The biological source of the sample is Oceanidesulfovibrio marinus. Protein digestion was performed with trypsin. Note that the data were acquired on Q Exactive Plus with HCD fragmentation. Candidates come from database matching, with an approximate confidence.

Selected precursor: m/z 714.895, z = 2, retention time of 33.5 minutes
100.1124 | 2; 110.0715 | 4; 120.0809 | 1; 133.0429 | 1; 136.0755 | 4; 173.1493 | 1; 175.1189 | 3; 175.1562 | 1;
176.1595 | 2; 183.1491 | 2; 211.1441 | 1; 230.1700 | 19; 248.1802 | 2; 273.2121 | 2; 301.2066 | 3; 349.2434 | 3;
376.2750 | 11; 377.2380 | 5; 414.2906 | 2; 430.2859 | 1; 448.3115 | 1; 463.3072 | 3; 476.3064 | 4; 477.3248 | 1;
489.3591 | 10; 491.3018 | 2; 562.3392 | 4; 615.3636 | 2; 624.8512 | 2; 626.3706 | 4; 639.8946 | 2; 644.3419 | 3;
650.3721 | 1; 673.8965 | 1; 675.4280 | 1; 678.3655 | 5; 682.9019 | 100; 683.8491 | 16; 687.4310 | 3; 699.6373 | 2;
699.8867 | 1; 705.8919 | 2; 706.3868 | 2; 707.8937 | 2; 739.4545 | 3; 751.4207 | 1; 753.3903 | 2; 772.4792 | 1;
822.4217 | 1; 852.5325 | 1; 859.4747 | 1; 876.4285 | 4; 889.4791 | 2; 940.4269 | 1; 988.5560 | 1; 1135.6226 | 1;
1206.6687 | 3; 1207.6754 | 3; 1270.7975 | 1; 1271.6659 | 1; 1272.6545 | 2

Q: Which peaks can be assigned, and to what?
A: 376.2750 y1; 489.3591 y2; 751.4207 y4; 377.2380 b1; 476.3064 b2; 678.3655 b4; 940.4269 b6; 889.4791 y6-CH4SO; 988.5560 y7-CH4SO; 876.4285 b6-CH4SO; 349.2434 a1; 448.3115 a2; 650.3721 a4; 705.8919 prec-H2O^2; 706.3868 prec-NH3^2; 120.0809 F immonium; 230.1700 tag ion

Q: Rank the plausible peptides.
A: (+229.16)-FVSDM(+15.99)DLK(+229.16) (confidence 99%)

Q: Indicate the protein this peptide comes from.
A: Inosine-5'-monophosphate dehydrogenase (guaB, A0A6P1ZEJ9), residues 140 to 147.

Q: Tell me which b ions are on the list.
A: b1, b2, b4 and b6.